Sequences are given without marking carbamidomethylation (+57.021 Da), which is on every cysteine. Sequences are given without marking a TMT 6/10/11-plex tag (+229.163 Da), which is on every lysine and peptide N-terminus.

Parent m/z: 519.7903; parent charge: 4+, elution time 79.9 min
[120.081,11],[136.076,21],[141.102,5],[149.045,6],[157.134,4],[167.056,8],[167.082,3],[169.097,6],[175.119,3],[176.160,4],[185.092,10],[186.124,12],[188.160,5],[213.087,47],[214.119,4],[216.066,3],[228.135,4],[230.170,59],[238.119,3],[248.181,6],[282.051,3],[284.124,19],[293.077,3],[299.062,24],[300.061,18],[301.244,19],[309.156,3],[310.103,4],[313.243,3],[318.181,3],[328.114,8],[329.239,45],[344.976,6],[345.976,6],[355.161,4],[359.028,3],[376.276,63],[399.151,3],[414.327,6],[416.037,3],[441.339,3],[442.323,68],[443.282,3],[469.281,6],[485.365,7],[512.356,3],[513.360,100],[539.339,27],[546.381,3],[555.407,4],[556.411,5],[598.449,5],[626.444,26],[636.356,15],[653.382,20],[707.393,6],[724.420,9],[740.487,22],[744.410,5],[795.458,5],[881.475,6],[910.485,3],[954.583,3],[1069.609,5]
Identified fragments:
376.276 y1
539.339 y2
653.382 y3
724.420 y4
795.458 y5
910.485 y6
329.239 b1
442.323 b2
513.360 b3
626.444 b4
740.487 b5
954.583 b7
1069.609 b8
636.356 y3-NH3
707.393 y4-NH3
301.244 a1
414.327 a2
485.365 a3
598.449 a4
185.092 internal-DP-CO
186.124 internal-NV-CO
213.087 internal-DP
214.119 internal-NV
228.135 internal-IN
284.124 internal-PDA
328.114 internal-DDP
355.161 internal-PDAA
399.151 internal-DPDA
136.076 immonium Y
230.170 whole tag
Best match: VIAINVDDPDAANYK
Conf.: 99%
PTMs: only the fixed ones
Chemical formula: C87[13C]8H152N20[15N]2O29
Backbone bonds with an ion: 13 of 14
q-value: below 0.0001
Species: Mus musculus
Measured neutral mass: 2075.132 Da

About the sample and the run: This one is from Mus musculus. Sample conditions: material: liver. The peptides come from proteins digested with trypsin. Data were collected on Q Exactive HF.